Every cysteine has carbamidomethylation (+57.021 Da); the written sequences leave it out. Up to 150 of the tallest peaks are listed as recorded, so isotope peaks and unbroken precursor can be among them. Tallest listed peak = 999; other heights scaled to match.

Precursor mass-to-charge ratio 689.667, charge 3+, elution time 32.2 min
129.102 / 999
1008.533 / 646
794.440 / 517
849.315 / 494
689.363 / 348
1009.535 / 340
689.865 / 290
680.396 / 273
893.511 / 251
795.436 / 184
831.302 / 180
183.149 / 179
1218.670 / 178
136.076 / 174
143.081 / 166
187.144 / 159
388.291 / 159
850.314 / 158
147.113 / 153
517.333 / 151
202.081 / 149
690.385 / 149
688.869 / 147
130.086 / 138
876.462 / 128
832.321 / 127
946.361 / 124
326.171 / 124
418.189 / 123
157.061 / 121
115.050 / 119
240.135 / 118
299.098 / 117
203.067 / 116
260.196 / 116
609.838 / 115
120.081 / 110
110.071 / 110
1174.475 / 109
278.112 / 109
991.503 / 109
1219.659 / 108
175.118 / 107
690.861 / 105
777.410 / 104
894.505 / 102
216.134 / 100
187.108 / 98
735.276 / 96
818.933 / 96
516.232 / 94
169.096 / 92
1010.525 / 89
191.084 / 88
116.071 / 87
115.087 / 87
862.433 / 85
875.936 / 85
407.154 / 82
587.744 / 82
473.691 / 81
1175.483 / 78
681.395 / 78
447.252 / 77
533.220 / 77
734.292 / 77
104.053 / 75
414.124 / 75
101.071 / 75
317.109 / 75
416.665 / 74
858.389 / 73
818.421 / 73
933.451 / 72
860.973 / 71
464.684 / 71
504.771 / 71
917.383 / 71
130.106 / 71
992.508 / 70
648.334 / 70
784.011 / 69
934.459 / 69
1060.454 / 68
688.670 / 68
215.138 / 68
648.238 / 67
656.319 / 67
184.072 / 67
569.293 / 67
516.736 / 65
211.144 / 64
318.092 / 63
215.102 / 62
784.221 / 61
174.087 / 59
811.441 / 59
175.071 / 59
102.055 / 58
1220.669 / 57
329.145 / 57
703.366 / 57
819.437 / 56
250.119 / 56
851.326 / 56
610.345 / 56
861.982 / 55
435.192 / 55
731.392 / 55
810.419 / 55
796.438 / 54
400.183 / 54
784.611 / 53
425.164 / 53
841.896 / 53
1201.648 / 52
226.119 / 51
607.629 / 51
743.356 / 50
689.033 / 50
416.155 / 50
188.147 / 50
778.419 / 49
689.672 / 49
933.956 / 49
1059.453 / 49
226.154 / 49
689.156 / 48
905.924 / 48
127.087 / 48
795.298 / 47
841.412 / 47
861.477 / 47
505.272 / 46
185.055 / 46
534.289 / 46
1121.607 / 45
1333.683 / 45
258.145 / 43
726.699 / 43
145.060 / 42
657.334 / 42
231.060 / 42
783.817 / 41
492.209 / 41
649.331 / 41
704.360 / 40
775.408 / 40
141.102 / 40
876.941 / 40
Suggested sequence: GGSDDSSKDPIDVNYEKLK, near certain
Modified residues: none; Share of listed intensity explained: 63%; Cleavages seen: 16 of 18; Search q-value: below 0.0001; Protein match: Poly [ADP-ribose] polymerase 1 (PARP1, P09874); Position in protein: 780-798; Measured neutral mass: 2065.979 Da; Residues the ladder does not order: none
Peak identities:
* 102.055 = imm. E
* 115.050 = b2
* 129.102 = y1-H2O
* 130.086 = y1-NH3
* 130.106 = y1-H2O+i
* 136.076 = imm. Y
* 145.060 = internal GS
* 147.113 = y1
* 157.061 = internal SS-H2O
* 174.087 = a3
* 175.071 = internal SS
* 183.149 = internal PI-CO
* 184.072 = b3-H2O
* 185.055 = internal SD-H2O
* 187.108 = internal DV-CO
* 202.081 = b3
* 203.067 = internal SD
* 211.144 = internal PI
* 215.102 = internal DV
* 216.134 = internal SK
* 231.060 = internal DD
* 240.135 = internal EK-H2O
* 250.119 = internal NY-CO
* 258.145 = internal EK
* 260.196 = y2
* 278.112 = internal NY
* 299.098 = b4-H2O
* 317.109 = b4
* 318.092 = internal SDD
* 326.171 = internal DPI
* 329.145 = internal DVN
* 388.291 = y3
* 407.154 = internal NYE
* 414.124 = b5-H2O
* 416.155 = b9-H2O(2+)
* 418.189 = internal DSSK
* 425.164 = b9(2+)
* 447.252 = y7(2+)
* 464.684 = b10-H2O(2+)
* 473.691 = b10(2+)
* 492.209 = internal DVNY
* 504.771 = y8(2+)
* 505.272 = y8(2+)+i
* 517.333 = y4
* 534.289 = internal YEKL
* 587.744 = b12(2+)
* 609.838 = y10(2+)
* 610.345 = y10(2+)+i
* 680.396 = y5
* 681.395 = y5+i
* 731.392 = y12(2+)
* 734.292 = b8
* 777.410 = y6-NH3
* 778.419 = y6-NH3+i
* 794.440 = y6
* 795.436 = y6+i
* 796.438 = y6+2i
* 818.421 = y14(2+)
* 831.302 = b9-H2O
* 849.315 = b9
* 850.314 = b9+i
* 875.936 = y15(2+)
* 893.511 = y7
* 933.451 = y16(2+)
* 933.956 = y16(2+)+i
* 934.459 = y16(2+)+2i
* 946.361 = b10
* 991.503 = y8-NH3
* 992.508 = y8-NH3+i
* 1008.533 = y8
* 1009.535 = y8+i
* 1059.453 = b11
* 1121.607 = y9
* 1174.475 = b12
* 1175.483 = b12+i
* 1201.648 = y10-NH3
* 1218.670 = y10
* 1333.683 = y11

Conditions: Material from Homo sapiens was analysed. Digested with trypsin. The instrument was Orbitrap Exploris 240, and the fragmentation method was HCD.